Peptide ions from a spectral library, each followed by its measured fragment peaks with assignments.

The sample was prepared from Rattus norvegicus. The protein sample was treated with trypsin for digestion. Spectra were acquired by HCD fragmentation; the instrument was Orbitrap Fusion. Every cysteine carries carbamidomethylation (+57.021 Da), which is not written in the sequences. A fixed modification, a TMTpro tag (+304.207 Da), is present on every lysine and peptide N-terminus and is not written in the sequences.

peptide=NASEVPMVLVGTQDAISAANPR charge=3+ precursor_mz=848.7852
153.102	51	?
173.499	95	?
175.119	112	y1
185.165	41	?
201.106	159	internal PM-28
229.101	299	internal PM
255.145	135	y2-17
272.172	265	y2
300.174	74	?
305.214	72	intact tag
328.169	291	internal VPM
344.683	61	?
369.188	55	y3-17
386.215	81	y3
403.222	218	?
419.257	62	b1
441.253	77	internal PMVL
451.320	81	?
451.749	330	?
457.252	64	y4
490.295	68	b2
517.269	89	?
528.289	89	y5
566.803	92	?
577.326	64	b3
615.321	276	y6
678.374	48	a4
706.369	630	b4
728.404	96	y7
777.442	70	a5
799.442	211	y8
805.437	999	b5
914.469	151	y9
1033.530	201	b7
1042.527	71	y10
1132.599	89	b8
1143.574	84	y11
1182.586	56	y12-18
1200.596	258	y12
1299.666	76	y13
How sure: 99%

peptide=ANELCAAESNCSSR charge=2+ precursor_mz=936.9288
173.500	999	?
175.119	367	y1
230.170	363	?
305.215	449	intact tag
348.257	297	a1
349.183	206	y3
373.377	164	?
376.252	807	b1
451.319	337	?
490.294	371	b2
509.214	202	y4
591.340	227	a3
619.337	537	b3
649.345	163	?
650.352	175	?
704.427	213	a4
710.288	470	y6
732.421	425	b4
762.429	200	?
839.332	245	y7
892.448	170	b5
910.369	184	y8
927.924	244	p-18^2+
960.938	163	?
963.489	236	b6
981.406	285	y9
1034.527	197	b7
1057.222	187	?
1124.412	189	y10-17
1141.434	365	y10
1254.521	443	y11
1261.743	165	?
1497.604	463	y13
1699.713	193	?
1711.712	395	?
1712.714	596	?
1715.722	320	?
1717.730	423	?
1718.729	511	?
1744.724	195	?
How sure: 99%